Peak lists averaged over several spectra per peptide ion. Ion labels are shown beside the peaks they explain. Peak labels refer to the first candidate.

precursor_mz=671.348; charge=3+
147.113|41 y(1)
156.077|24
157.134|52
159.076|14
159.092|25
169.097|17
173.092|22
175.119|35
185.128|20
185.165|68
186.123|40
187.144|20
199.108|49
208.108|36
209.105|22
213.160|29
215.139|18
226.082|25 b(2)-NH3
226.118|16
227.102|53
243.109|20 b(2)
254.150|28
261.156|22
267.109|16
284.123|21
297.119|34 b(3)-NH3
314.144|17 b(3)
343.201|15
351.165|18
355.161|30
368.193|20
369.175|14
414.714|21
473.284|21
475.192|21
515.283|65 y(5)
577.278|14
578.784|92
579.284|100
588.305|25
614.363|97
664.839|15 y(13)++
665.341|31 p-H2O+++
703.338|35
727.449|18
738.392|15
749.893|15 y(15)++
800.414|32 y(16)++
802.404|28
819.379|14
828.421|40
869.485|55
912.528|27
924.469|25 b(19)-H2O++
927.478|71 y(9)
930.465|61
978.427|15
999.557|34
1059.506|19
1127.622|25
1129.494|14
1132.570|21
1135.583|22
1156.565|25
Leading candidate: QNAVTAVSEGKPDSIPAAEK
Chance of being right: 90%
Competing matches: none
Modifications: none | Theoretical neutral mass: 2011.0222 Da | Share of listed intensity explained: 20% | Backbone bonds with an ion: 8 of 19 | Protein match: Ancillary SecYEG translocon subunit (yfgM, P76576) | Protein positions: 58-77 | Order not fixed by the main ion series: Q1-N2, A6-V7, S8-K11, P12-I15, P16-E19

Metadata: Origin (species): Escherichia coli. Fragmentation: HCD.